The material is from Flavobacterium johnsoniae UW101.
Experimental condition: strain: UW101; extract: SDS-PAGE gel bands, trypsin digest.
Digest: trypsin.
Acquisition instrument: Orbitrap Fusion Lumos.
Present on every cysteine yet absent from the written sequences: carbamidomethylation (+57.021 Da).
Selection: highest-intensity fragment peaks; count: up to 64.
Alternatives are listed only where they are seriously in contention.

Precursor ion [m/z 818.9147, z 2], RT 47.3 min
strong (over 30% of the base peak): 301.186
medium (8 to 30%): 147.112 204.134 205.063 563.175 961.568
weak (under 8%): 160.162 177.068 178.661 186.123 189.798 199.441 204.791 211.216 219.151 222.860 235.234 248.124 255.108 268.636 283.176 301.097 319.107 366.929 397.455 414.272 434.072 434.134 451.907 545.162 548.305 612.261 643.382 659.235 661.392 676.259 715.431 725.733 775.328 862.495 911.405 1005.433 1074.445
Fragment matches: y1 147.112 | a2 177.068 | y2-H2O 186.123 | y2 204.134 | b2 205.063 | b3-CH4SO 255.108 | y3-H2O 283.176 | b3-H2O 301.097 | y3 301.186 | b3 319.107 | y4 414.272 | b4 434.134 | b5-H2O 545.162 | b5 563.175 | b6-CH4SO 612.261 | b6-NH3 659.235 | b6 676.259 | y7 715.431 | b7 775.328 | y8 862.495 | y9 961.568 | b9-H2O 1005.433
Putative IDs:
1) M(ox)GNDEIVFTSLIPGK (confidence 0.99)
Calculated monoisotopic mass: 1635.8178 Da
Error: -1.8 ppm
Intensity explained: 76%
Bond coverage: 11 of 14
Organism: Flavobacterium johnsoniae
Order not fixed by the main ion series: M1-G2, T9-L11